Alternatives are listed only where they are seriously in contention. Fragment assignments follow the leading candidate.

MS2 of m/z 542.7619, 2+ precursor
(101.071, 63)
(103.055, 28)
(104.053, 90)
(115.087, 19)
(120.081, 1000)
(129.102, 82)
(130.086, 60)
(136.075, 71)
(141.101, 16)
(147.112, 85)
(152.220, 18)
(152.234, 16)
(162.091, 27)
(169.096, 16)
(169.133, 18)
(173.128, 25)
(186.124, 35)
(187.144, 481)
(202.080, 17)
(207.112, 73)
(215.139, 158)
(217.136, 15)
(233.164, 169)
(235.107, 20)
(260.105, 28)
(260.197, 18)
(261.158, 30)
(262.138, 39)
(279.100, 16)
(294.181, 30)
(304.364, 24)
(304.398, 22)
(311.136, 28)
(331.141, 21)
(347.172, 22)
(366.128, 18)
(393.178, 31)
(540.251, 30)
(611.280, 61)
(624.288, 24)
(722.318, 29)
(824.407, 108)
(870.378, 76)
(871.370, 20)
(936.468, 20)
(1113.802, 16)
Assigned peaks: imm. F 120.081, a2+ 187.144, b2+ 215.139, imm. M 104.053, y1+ 147.112, y1-H2O+ 129.102, y7+ 870.378, imm. Q 101.071, y5+ 611.280, y1-NH3+ 130.086, y2+ 262.138, y3+ 393.178, y4+ 540.251, y6-NH3+ 722.318, MQ internal 260.105, QAF internal 347.172, MQA internal 331.141
Peptide candidates:
* TLMQAFMDK - 99%
Molecular formula: C47H77N11O14S2
Monoisotopic mass: 1083.5093 Da
Mass error: -0.0 ppm
Matched intensity: 71%
Cleavages seen: 6 of 8
Precursor neutral mass: 1083.509 Da

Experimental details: Sample species: Prorocentrum donghaiense. Conditions of this sample: material: cells (field phytoplankton); setting: coastal sea, dinoflagellate bloom area; extract: tryptic peptides, high-pH reversed-phase fraction. Protease used: trypsin. Spectra were acquired by HCD fragmentation; the instrument was Q Exactive HF.